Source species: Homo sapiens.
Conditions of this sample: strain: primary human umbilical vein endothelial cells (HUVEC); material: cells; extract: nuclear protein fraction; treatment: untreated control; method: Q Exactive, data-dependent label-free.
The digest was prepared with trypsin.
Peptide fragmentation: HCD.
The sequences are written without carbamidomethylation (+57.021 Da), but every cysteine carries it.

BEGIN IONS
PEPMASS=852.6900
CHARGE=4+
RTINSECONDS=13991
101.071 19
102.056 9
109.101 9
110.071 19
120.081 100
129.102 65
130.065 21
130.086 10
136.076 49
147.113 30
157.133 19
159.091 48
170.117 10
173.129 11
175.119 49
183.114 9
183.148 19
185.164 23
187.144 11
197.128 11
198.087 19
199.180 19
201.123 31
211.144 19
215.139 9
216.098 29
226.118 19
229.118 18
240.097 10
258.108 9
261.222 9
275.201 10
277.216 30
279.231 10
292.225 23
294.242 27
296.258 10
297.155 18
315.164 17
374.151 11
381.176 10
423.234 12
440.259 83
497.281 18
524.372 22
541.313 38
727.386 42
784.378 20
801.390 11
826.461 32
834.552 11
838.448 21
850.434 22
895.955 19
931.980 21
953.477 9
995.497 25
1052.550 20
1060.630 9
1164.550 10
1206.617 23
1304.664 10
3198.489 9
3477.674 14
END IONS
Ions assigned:
101.071  immonium Q
102.056  immonium E
120.081  immonium F
159.091  immonium W
173.129  internal TV-CO
175.119  y1
183.114  internal TV-H2O
198.087  b2-H2O
201.123  internal TV
216.098  b2
229.118  internal VE
240.097  internal EQ-H2O
258.108  internal EQ
297.155  b3-H2O
315.164  b3
374.151  internal CNV
381.176  internal PPAD
423.234  y4-NH3
440.259  y4
541.313  y5
727.386  y6
784.378  b7-NH3
801.390  b7
826.461  y7
838.448  y15(2+)
895.955  y16(2+)
995.497  y18(2+)
1206.617  y11
Peptide matches: {"NTVLCNVVEQFLQADLAREPPADVWTPPAR as its M+1 isotope": "90%"}
Formula: C151H236N42O46S
Intensity explained: 53%
Protein: E3 ubiquitin/ISG15 ligase TRIM25 (TRIM25, Q14258)
Precursor neutral mass: 3406.731 Da (M+1 peak)
Residues whose order the peaks leave open: N1-T2, L4-V7, V8-L12, Q13-A14, L16-E19, P20-D23, P27-A29